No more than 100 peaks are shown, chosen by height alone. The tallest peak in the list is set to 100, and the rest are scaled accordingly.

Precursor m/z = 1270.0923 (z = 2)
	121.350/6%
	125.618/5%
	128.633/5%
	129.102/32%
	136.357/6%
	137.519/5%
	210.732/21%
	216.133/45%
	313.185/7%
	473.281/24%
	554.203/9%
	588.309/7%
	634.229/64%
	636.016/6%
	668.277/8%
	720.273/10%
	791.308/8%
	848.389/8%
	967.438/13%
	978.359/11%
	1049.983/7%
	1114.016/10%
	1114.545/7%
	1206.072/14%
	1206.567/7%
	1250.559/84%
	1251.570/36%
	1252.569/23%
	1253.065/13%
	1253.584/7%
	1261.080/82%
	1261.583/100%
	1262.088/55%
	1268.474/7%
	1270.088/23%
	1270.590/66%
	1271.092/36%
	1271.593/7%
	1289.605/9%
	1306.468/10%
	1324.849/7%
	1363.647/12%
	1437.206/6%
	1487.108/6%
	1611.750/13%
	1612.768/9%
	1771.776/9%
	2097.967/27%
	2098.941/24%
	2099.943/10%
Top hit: EPSKPQTC(+57.02)FTLPGESYEDALNR 90%
Mods: carbamidomethylation on C8; Chemical formula: C109H167N29O39S; Monoisotopic mass: 2538.1697 Da; Intensity explained: 66%; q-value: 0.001; Measured neutral mass: 2538.170 Da
Interpreted peaks: y4 at 473.281, y5 +D at 588.309, y8 +SYE at 967.438, y11 +PGE at 1250.559, y12 +L at 1363.647, y14 +FT at 1611.750, y15 +C(+57.02) at 1771.776, y18 +PQT at 2097.967, b11 at 1289.605, prec-H2O++ at 1261.080, prec++ at 1270.088, SK internal at 216.133, PSK internal at 313.185, y11 isotope at 1251.570, y11 2nd isotope at 1252.569, prec-H2O++ isotope at 1261.583, prec-H2O++ 2nd isotope at 1262.088, prec++ isotope at 1270.590, prec++ 2nd isotope at 1271.092, prec++ 3rd isotope at 1271.593

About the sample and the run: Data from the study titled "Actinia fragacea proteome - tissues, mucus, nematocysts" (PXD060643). Sample organism: Actinia fragacea. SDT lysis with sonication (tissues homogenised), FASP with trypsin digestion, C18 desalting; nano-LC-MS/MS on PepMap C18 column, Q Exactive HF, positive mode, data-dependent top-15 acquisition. Conditions of this sample: extract: SDT buffer protein extract, trypsin digest. Proteolysis was carried out with trypsin. Instrument | Q Exactive HF.